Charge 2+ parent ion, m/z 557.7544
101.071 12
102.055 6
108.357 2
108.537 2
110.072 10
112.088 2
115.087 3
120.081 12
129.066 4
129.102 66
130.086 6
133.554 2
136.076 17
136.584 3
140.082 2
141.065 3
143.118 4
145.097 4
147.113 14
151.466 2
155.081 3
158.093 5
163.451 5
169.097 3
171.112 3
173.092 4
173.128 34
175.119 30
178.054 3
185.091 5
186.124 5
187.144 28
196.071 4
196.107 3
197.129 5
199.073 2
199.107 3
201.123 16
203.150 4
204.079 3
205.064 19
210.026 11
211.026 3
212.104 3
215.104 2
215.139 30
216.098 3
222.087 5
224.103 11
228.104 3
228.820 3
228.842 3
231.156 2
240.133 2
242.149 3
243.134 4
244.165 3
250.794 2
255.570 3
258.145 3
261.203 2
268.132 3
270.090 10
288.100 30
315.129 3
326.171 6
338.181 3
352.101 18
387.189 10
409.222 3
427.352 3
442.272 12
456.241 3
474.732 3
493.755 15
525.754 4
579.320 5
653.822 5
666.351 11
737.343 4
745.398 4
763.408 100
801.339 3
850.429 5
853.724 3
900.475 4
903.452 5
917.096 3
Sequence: M[+15.9949]GM[+15.9949]PSGLAYR, 99%
Elemental formula: C46H75N13O15S2; Calculated mass: 1113.4947 Da; Matched intensity: 35%; Bond coverage: 7 of 9; From protein: Pyrroline-5-carboxylate reductase (PYCR3, A0A8D0PAM0); Organism: Sus scrofa; Observed mass: 1113.494 Da; Residues whose order the peaks leave open: M1-G2, G6-L7
Annotation:
mz,ion
763.408,y7
175.119,y1
288.100,b3-CH4SO
205.064,b2
352.101,b3
136.076,imm Y
666.351,y6
579.320,y5
158.093,y1-NH3
525.754,precursor-CH4SO^2
745.398,y7-H2O
141.065,b2-CH4SO
409.222,y3
242.149,int. GLA
338.181,y2
258.145,int. SGL
240.133,int. SGL-H2O
112.088,imm R-NH3

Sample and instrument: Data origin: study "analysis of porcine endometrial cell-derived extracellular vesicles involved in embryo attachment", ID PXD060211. Source organism: Sus scrofa domesticus. Protein digestion was performed with trypsin. MS instrument: Q Exactive.